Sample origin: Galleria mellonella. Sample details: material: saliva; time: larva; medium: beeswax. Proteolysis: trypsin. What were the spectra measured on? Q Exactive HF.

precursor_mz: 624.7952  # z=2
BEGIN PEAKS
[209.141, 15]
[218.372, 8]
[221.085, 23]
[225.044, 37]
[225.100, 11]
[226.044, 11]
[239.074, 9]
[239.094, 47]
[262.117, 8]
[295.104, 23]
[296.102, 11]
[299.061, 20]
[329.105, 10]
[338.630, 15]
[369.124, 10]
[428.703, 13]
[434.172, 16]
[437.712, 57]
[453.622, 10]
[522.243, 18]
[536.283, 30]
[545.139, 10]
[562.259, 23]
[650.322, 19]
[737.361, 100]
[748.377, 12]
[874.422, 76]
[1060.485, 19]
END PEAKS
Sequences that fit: {"STWHSNPYTR": 0.99}
Elemental formula: C55H77N17O17
Explained intensity: 52%
Bond coverage: 5 of 9
Taxon: Galleria mellonella
Order taken from the database: S1-T2, P7-R10
Marked peaks:
536.283	y4+
650.322	y5+
737.361	y6+
874.422	y7+
437.712	y7++
1060.485	y8+
428.703	y7-H2O++
522.243	y8-NH3++
225.100	int(HS)